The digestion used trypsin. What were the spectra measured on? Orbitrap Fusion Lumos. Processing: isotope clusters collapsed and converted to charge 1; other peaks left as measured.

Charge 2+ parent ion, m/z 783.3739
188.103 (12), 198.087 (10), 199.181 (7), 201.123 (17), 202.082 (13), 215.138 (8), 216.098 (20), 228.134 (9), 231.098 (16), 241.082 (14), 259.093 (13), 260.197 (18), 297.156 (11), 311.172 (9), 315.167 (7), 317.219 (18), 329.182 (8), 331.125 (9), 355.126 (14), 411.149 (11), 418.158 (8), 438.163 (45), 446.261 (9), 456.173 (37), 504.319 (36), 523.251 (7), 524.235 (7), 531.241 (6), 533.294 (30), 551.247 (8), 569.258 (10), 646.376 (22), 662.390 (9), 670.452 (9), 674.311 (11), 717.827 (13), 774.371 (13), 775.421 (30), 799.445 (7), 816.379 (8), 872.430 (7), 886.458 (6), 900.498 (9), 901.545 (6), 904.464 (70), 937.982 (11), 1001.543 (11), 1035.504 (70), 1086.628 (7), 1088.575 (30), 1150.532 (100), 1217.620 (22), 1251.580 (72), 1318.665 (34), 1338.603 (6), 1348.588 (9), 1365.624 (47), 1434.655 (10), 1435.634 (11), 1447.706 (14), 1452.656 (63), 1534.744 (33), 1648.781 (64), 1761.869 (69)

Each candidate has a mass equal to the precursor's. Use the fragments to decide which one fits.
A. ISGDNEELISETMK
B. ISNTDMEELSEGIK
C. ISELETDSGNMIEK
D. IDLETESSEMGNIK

Option: B; peptide: ISNTDMEELSEGIK. Matched b and y ions per candidate: 3 for A, 15 for B, 3 for C and 2 for D.

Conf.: almost certain
Fragment annotation:
188.103	int. NT-CO
198.087	int. NT-H2O
201.123	b2+
202.082	int. SN
216.098	int. NT
231.098	int. EE-CO
241.082	int. EE-H2O
259.093	int. EE
260.197	y2+
297.156	b3-H2O+
315.167	b3+
317.219	y3+
331.125	int. NTD
418.158	int. SNTD
446.261	y4+
531.241	b5+
533.294	y5+
646.376	y6+
674.311	y12-H2O++
717.827	y13-H2O++
774.371	parent-H2O++
775.421	y7+
886.458	y8-H2O+
904.464	y8+
1035.504	y9+
1150.532	y10+
1251.580	y11+
1348.588	y12-NH3+
1365.624	y12+
1434.655	y13-H2O+
1435.634	y13-NH3+
1452.656	y13+